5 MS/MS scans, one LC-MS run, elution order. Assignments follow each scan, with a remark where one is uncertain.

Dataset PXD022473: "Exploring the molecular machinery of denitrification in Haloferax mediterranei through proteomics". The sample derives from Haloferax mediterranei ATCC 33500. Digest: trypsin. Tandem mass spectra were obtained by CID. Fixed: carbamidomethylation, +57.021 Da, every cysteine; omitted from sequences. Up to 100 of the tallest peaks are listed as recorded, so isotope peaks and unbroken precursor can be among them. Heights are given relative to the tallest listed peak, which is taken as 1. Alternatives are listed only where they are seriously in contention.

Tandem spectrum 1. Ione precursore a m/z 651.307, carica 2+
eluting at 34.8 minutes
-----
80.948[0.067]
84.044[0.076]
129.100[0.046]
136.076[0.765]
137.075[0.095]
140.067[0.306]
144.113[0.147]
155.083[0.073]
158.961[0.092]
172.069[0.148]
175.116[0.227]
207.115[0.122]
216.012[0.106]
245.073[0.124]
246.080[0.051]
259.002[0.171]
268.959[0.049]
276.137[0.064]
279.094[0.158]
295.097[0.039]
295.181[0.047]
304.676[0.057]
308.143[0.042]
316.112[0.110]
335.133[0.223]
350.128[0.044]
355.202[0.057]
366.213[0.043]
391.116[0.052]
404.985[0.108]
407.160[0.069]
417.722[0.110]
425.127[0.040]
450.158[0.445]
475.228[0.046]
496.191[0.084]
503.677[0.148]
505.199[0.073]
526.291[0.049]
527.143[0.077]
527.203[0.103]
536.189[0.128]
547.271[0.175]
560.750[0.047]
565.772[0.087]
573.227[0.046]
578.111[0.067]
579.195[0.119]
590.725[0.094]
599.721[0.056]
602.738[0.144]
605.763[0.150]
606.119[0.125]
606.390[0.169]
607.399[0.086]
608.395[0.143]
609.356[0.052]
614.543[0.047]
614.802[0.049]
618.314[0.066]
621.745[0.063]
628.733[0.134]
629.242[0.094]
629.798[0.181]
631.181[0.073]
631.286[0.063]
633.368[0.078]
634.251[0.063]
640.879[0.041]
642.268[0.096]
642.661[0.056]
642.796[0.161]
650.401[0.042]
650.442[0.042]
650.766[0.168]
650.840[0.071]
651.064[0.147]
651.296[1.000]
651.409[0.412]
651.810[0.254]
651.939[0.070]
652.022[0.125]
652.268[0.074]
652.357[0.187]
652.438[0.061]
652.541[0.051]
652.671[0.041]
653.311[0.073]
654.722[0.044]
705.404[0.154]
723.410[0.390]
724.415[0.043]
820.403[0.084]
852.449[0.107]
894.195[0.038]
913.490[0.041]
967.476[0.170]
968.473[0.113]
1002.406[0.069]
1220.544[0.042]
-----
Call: (+43.01)-GAYDEPASIAHK
Est. probability: 85%
Cleavages seen: 5 of 11; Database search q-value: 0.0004; Taxon: Haloferax mediterranei; Residues whose order the peaks leave open: G1-A2, P6-I9, A10-K12
Fragment matches: 84.044: imm E-H2O, 129.100: y(1)-H2O, 136.076: imm Y, 172.069: b(2), 304.676: y(6)-H2O++, 335.133: b(3), 355.202: y(3), 417.722: y(8)-H2O++, 450.158: b(4), 475.228: y(9)-H2O++, 565.772: y(10)++, 579.195: b(5), 642.796: precursor-NH3++, 705.404: y(7)-H2O, 723.410: y(7), 724.415: y(7) isotope, 852.449: y(8), 967.476: y(9), 968.473: y(9) isotope

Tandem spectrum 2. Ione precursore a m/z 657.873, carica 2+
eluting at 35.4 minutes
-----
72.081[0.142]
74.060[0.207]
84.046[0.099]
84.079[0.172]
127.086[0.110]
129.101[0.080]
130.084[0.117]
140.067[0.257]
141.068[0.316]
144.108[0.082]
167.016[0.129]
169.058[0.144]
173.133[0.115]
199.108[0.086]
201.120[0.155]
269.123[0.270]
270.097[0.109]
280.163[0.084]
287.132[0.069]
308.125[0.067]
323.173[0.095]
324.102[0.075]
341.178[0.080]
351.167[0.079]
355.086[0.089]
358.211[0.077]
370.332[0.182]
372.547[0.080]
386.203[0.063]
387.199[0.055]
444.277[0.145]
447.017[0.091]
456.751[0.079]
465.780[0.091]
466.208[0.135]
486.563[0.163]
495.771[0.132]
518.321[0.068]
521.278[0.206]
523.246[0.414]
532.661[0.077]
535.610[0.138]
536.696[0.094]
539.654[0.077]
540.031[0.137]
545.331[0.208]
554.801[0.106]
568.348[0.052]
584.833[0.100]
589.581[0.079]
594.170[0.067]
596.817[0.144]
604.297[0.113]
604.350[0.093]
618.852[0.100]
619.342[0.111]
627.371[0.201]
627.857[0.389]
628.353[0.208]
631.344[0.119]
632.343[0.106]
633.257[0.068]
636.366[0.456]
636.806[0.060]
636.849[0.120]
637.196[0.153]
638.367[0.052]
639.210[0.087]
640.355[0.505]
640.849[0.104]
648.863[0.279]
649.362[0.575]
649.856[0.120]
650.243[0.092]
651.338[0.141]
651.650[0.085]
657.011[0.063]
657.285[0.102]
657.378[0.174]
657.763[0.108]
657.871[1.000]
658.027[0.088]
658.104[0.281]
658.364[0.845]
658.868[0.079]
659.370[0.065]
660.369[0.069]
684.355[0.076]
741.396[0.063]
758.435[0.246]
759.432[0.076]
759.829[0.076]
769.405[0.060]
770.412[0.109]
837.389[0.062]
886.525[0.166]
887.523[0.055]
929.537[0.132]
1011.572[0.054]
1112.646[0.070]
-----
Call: QGTVK(+43.01)VNTPTVK
Est. probability: 40%
Fragment matches: 72.081: imm V, 74.060: imm T, 84.079: imm K-NH3, 129.101: y(1)-H2O, 130.084: y(1)-NH3, 169.058: b(2)-NH3, 269.123: b(3)-H2O, 287.132: b(3), 386.203: b(4), 444.277: y(4), 456.751: y(8)-NH3++, 545.331: y(5), 584.833: y(11)-H2O++, 638.367: b(6)-H2O, 648.863: precursor-H2O++, 649.362: precursor-NH3++, 657.871: precursor++, 741.396: y(7)-NH3, 758.435: y(7), 759.432: y(7) isotope, 770.412: b(7), 929.537: y(8), 1011.572: y(9)-NH3, 1112.646: y(10)-NH3

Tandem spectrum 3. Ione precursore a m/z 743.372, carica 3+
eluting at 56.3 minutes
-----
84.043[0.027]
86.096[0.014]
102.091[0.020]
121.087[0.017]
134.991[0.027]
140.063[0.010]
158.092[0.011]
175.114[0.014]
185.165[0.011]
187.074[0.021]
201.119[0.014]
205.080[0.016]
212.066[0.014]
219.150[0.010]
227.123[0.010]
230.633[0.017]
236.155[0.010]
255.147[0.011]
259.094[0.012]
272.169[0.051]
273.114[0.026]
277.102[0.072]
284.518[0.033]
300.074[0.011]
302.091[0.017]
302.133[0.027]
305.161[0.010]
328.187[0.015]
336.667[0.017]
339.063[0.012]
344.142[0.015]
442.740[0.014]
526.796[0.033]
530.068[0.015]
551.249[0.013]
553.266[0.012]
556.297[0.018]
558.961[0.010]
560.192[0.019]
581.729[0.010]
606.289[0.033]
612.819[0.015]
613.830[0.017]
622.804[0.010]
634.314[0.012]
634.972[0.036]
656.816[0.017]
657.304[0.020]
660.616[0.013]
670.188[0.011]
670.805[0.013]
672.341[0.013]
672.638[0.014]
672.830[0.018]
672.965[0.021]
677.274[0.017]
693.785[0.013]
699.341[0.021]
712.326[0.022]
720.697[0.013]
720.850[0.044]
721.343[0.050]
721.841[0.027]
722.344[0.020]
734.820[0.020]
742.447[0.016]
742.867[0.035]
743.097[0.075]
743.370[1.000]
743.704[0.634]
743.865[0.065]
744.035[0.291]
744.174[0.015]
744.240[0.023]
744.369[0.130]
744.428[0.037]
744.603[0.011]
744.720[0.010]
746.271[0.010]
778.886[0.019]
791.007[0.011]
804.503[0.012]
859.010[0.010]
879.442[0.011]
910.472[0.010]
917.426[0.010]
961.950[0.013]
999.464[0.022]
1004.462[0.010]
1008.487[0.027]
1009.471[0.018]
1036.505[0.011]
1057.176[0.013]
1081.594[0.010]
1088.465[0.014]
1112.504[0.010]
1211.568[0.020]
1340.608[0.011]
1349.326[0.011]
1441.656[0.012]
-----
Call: VLDGSGQPIDGGPEIVPDERR with a sodium ion in place of a proton (+21.982 Da) (unlocalised)
Est. probability: 40%
Fragment matches: 86.096: imm L/I, 158.092: y(1)-NH3, 185.165: a(2), 230.633: y(3)++, 328.187: b(3), 612.819: y(11)++, 672.341: y(5), 743.370: precursor+++, 743.704: precursor+++ isotope, 744.035: precursor+++ 2nd isotope, 744.369: precursor+++ 3rd isotope, 999.464: y(19)-H2O++, 1004.462: b(10)

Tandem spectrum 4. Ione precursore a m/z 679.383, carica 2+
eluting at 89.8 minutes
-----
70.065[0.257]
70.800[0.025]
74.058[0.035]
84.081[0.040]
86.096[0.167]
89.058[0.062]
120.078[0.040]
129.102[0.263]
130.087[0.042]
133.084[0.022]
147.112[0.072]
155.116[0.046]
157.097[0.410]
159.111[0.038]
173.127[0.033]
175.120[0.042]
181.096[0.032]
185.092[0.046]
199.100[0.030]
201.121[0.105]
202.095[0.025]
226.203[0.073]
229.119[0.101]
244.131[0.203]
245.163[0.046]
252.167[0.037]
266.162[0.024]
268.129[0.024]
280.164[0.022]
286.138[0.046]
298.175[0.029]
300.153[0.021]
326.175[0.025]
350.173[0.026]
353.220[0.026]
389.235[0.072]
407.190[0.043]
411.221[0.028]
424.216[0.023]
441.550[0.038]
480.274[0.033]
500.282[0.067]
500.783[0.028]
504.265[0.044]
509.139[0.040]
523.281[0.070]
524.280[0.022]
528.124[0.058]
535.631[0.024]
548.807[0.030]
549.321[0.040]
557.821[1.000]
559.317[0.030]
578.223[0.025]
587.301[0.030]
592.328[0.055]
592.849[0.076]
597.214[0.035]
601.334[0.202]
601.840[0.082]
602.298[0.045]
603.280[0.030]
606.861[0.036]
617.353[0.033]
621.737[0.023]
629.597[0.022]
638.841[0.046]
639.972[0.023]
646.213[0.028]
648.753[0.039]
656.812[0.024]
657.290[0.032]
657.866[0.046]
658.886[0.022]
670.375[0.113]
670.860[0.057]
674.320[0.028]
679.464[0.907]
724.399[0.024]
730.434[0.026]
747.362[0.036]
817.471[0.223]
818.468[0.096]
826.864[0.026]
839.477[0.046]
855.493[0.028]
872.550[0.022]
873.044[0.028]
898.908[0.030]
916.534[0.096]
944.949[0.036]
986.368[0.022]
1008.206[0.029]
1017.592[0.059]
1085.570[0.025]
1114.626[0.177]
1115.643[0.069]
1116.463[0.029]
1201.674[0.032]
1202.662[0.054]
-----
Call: (+43.01)-LSPTVSIIDIEK
Est. probability: 85%
Cleavages seen: 10 of 11; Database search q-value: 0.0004; Taxon: Haloferax mediterranei; Residues whose order the peaks leave open: I10-E11
Fragment matches: 70.065: imm P, 84.081: imm K-NH3, 86.096: imm L/I, 129.102: a(1), 130.087: y(1)-NH3, 147.112: y(1), 157.097: b(1), 185.092: SP internal, 229.119: ID internal, 244.131: b(2), 268.129: SPT-H2O internal, 280.164: PTV-H2O internal, 286.138: SPT internal, 298.175: PTV internal, 389.235: y(3), 424.216: b(4)-H2O, 500.282: y(9)-H2O++, 500.783: y(9)-H2O++ isotope, 504.265: y(4), 523.281: b(5)-H2O, 524.280: b(5)-H2O isotope, 548.807: y(10)-H2O++, 557.821: y(10)++, 592.328: y(11)-H2O++, 601.334: y(11)++, 601.840: y(11)++ isotope, 617.353: y(5), 670.375: precursor-H2O++, 670.860: precursor-NH3++, 730.434: y(6), 817.471: y(7), 818.468: y(7) isotope, 916.534: y(8), 1017.592: y(9), 1114.626: y(10), 1201.674: y(11)

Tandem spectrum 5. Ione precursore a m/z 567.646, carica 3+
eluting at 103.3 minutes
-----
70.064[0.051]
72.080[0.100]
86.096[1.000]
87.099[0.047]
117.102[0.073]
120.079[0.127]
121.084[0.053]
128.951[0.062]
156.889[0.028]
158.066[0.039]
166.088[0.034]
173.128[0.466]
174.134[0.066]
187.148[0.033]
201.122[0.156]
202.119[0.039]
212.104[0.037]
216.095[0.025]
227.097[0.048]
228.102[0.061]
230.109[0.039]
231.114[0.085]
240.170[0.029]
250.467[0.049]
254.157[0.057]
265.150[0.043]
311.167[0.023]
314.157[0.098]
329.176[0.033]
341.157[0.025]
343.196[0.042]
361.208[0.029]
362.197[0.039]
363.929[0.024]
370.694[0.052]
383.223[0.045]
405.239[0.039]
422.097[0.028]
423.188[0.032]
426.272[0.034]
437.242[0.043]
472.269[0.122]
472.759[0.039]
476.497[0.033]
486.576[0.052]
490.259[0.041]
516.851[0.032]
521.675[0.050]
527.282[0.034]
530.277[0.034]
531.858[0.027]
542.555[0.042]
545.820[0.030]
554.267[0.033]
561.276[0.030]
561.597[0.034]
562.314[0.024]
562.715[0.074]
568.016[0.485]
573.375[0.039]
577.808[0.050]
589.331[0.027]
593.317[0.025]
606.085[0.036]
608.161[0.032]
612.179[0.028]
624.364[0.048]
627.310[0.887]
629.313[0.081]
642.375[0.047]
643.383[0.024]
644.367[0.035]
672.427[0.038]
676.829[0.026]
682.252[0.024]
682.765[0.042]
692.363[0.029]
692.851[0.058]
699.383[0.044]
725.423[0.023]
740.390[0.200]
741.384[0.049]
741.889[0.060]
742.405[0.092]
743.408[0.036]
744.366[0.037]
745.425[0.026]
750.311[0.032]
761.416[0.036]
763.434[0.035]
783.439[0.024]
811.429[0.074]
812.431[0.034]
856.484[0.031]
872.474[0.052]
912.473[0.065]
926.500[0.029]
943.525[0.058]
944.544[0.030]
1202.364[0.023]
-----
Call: SIVQTLFTALPRPEE
Est. probability: 85%
Cleavages seen: 6 of 14; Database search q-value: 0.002; Taxon: Haloferax mediterranei; Residues whose order the peaks leave open: S1-I2, V3-L6, P11-E15
Fragment matches: 70.064: imm P, 72.080: imm V, 86.096: imm L/I, 87.099: imm L/I isotope, 120.079: imm F, 173.128: a(2), 174.134: a(2) isotope, 201.122: b(2), 314.157: y(5)++, 343.196: QTL internal, 370.694: y(6)++, 530.277: y(9)++, 577.808: y(10)-H2O++, 624.364: b(6)-H2O, 627.310: y(5), 642.375: b(6), 643.383: b(6) isotope, 692.363: y(12)-H2O++, 692.851: y(12)-NH3++, 740.390: y(6), 741.889: y(13)-H2O++, 811.429: y(7), 812.431: y(7) isotope, 872.474: b(8)-H2O, 912.473: y(8), 943.525: b(9)-H2O